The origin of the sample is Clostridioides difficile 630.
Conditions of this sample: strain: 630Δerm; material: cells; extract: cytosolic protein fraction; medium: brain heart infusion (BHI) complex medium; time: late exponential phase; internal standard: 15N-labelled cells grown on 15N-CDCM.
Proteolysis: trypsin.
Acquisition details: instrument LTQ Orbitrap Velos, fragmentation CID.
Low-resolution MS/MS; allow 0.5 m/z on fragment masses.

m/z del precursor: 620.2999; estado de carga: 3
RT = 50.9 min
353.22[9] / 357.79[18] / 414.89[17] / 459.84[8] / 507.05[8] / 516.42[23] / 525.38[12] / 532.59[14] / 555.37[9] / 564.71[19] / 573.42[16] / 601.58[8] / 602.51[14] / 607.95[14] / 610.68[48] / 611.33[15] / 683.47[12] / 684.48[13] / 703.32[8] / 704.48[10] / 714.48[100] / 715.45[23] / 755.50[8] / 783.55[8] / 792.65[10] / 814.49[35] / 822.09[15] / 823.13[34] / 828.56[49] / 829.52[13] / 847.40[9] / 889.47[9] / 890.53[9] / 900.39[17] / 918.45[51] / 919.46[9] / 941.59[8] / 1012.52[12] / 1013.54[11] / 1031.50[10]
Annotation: 714.48 (y_6); 357.79 (y_6^2); 828.56 (y_7 +N); 414.89 (y_7^2); 941.59 (y_8 +L); 1012.52 (y_9 +A); 507.05 (y_9^2); 823.13 (y_15^2); 703.32 (b_6); 847.40 (b_8 +SG); 918.45 (b_9 +A); 459.84 (b_9^2); 1031.50 (b_10 +L); 516.42 (b_10^2); 573.42 (b_11^2 +N); 792.65 (b_15^2); 900.39 (b_9-H2O); 783.55 (b_15-H2O^2); 715.45 (y_6 M+1); 829.52 (y_7 M+1); 919.46 (b_9 M+1)
ID: TIDEDESGALNPELVEK (confidence 0.90)
Modified residues: none
Calculated mass: 1857.8844 Da
Intensity explained: 61%
Bonds covered: 7 of 16
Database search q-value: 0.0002
Source protein: Low specificity L-threonine aldolase (ltaE, Q182T0)
Location: 104-120
Organism: Clostridioides difficile
Neutral mass: 1857.878 Da